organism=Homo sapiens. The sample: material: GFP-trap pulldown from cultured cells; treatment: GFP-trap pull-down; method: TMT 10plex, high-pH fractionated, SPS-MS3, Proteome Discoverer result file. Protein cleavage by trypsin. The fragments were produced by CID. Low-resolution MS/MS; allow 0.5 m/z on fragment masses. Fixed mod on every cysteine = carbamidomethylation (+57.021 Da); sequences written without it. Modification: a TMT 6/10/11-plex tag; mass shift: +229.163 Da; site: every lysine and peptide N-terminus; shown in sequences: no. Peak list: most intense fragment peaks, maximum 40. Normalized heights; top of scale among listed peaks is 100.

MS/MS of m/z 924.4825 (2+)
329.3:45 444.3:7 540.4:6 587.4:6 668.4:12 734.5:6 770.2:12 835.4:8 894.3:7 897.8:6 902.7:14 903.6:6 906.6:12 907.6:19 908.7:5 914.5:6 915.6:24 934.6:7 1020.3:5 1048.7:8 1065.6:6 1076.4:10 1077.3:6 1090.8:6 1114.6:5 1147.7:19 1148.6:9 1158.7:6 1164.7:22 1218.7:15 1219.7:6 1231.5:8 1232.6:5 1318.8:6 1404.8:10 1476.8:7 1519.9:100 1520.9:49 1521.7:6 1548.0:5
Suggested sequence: AAGTGFTVNVAWN(+0.98)GPR
Chance of being right: 99%
Mods: deamidation on N13
Molecular formula: C80[13C]4H127N22[15N]O24
Calculated monoisotopic mass: 1846.9529 Da
Intensity explained: 67%
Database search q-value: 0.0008
Source protein: Protein deacetylase HDAC6 (HDAC6, Q9UBN7)
Protein positions: 694-709
Species: Homo sapiens
Residues whose order the peaks leave open: A1-A2, G3-T4, G14-R16
Annotation:
1519.9 → b13
1520.9 → b13 isotope
329.3 → y3
915.6 → precursor-H2O++
1147.7 → b10
1218.7 → b11
906.6 → a8
1404.8 → b12
1148.6 → b10 isotope
835.4 → b7
1048.7 → b9
934.6 → b8
1476.8 → y14
444.3 → y4
1219.7 → b11 isotope
734.5 → b6
587.4 → b5
1318.8 → y12
914.5 → y8
1114.6 → y10